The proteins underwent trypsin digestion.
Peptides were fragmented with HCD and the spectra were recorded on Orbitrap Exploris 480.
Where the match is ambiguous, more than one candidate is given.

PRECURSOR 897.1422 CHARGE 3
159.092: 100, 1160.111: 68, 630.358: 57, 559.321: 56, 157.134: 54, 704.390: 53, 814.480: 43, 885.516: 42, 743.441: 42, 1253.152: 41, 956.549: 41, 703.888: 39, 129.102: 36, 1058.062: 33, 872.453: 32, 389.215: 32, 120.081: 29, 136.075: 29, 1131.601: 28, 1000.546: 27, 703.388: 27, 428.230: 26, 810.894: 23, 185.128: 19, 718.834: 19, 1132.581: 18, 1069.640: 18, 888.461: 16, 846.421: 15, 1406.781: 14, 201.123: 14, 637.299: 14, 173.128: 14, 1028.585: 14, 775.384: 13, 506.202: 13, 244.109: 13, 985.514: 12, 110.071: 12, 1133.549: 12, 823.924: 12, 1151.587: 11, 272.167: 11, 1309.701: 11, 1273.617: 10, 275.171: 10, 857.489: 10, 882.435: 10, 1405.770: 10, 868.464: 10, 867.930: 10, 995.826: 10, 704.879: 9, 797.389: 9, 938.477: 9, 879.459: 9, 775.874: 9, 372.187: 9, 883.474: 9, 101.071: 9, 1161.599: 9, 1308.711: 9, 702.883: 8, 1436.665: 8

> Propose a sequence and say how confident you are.
AIWGFN[+0.9840]GTERPGAVYLAAALAGLNQK (prob. 98%)

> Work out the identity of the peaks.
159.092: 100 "imm W", 1160.111: 68 "y23^2+", 630.358: 57 "y6", 559.321: 56 "y5", 157.134: 54 "a2", 704.390: 53 "unknown", 814.480: 43 "y8", 885.516: 42 "y9", 743.441: 42 "y7", 1253.152: 41 "y24^2+", 956.549: 41 "y10", 703.888: 39 "unknown", 129.102: 36 "y1-18", 1058.062: 33 "y21^2+", 872.453: 32 "unknown", 389.215: 32 "y3", 120.081: 29 "imm F", 136.075: 29 "imm Y", 1131.601: 28 "y22^2+", 1000.546: 27 "y20^2+", 703.388: 27 "unknown", 428.230: 26 "b4", 810.894: 23 "b15^2+", 185.128: 19 "b2", 718.834: 19 "unknown", 1132.581: 18 "unknown", 1069.640: 18 "y11", 888.461: 16 "unknown", 846.421: 15 "unknown", 1406.781: 14 "unknown", 201.123: 14 "unknown", 637.299: 14 "unknown", 173.128: 14 "unknown", 1028.585: 14 "unknown", 775.384: 13 "unknown", 506.202: 13 "int. WGFN[+0.9840]", 244.109: 13 "int. WG", 985.514: 12 "unknown", 110.071: 12 "unknown", 1133.549: 12 "b10", 823.924: 12 "unknown", 1151.587: 11 "y23-17^2+", 272.167: 11 "unknown", 1309.701: 11 "y25^2+", 1273.617: 10 "unknown", 275.171: 10 "y2", 857.489: 10 "unknown", 882.435: 10 "unknown", 1405.770: 10 "unknown", 868.464: 10 "unknown", 867.930: 10 "unknown", 995.826: 10 "unknown", 704.879: 9 "unknown", 797.389: 9 "unknown", 938.477: 9 "b18^2+", 879.459: 9 "unknown", 775.874: 9 "unknown", 372.187: 9 "y3-17", 883.474: 9 "unknown", 101.071: 9 "imm Q", 1161.599: 9 "unknown", 1308.711: 9 "unknown", 702.883: 8 "unknown", 1436.665: 8 "unknown"

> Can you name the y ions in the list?
y2, y3, y5, y6, y7, y8, y9, y10, y11, y20, y21, y22, y23, y24 and y25.